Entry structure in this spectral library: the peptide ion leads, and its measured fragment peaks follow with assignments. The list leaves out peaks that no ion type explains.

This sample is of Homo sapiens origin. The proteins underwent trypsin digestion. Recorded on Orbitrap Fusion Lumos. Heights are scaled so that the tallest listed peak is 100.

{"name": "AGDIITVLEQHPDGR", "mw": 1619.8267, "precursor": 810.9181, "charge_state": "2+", "peak_list": [[175.118, 27, "y1"], [216.096, 62, "a3"], [232.139, 26, "y2"], [244.091, 44, "b3"], [329.180, 76, "a4"], [357.175, 33, "b4"], [444.218, 38, "y4"], [553.289, 9, "b6-H2O"], [581.278, 22, "y5"], [709.328, 21, "y6"], [838.371, 32, "y7"], [951.457, 78, "y8"], [1050.522, 36, "y9"], [1151.568, 100, "y10"], [1264.651, 30, "y11"]]}
Probability: 99%